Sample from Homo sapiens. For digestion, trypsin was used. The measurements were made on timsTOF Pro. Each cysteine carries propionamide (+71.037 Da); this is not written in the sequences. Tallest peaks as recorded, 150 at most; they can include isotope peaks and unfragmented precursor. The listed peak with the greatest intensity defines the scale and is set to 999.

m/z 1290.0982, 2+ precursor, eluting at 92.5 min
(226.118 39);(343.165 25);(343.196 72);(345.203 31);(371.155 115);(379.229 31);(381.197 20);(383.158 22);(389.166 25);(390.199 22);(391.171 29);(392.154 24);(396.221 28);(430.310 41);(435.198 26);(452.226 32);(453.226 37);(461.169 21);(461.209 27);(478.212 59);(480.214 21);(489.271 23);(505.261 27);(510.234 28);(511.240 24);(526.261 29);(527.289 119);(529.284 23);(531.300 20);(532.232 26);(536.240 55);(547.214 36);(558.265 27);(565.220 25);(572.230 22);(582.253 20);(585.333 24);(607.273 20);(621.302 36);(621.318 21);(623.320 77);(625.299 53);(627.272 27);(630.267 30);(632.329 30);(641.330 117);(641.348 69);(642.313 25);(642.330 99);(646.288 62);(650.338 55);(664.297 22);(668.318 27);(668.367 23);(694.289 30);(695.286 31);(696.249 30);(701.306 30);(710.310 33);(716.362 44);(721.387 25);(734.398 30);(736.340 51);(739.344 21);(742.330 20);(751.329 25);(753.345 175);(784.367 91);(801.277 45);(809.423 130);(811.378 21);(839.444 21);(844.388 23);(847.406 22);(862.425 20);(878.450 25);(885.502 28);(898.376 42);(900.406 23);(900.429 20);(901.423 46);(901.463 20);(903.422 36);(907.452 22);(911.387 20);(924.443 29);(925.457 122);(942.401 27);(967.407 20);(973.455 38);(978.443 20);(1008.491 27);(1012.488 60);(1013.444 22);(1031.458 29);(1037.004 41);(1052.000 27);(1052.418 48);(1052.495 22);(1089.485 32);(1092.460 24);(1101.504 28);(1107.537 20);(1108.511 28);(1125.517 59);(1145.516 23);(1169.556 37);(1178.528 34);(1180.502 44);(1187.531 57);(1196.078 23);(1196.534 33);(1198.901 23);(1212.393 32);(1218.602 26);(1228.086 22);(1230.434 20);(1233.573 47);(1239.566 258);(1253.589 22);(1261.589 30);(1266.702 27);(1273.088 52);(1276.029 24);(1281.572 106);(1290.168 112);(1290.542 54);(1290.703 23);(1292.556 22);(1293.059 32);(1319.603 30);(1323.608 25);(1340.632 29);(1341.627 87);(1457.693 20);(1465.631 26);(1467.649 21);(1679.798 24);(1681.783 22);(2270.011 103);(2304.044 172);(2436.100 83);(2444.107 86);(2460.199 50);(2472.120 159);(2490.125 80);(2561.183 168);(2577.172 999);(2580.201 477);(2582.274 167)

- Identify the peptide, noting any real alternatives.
  TLQPSNPADSNNPETLFQFSDSVA, probability 99%

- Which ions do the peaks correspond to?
  y5 478.212; y7 753.345; y8 900.406; y12 1340.632; b3 343.196; b5 527.289; b6 641.330; b8 809.423; b9 924.443; b11 1125.517; b12 1239.566; b14 1465.631; b16 1679.798; b21 2304.044; b23 2490.125; y6-H2O 607.273; y12-NH3 1323.608; b6-H2O 623.320; b11-NH3 1108.511; b13-NH3 1319.603; b23-H2O 2472.120; precursor-NH3^2 1281.572; int(PADS) 371.155; int(SDSV) 389.166; int(FQFS) 510.234; int(PSNPAD) 582.253; int(PETLFQ) 716.362; b6 13C 642.330

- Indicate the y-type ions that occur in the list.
  y5, y7, y8 and y12.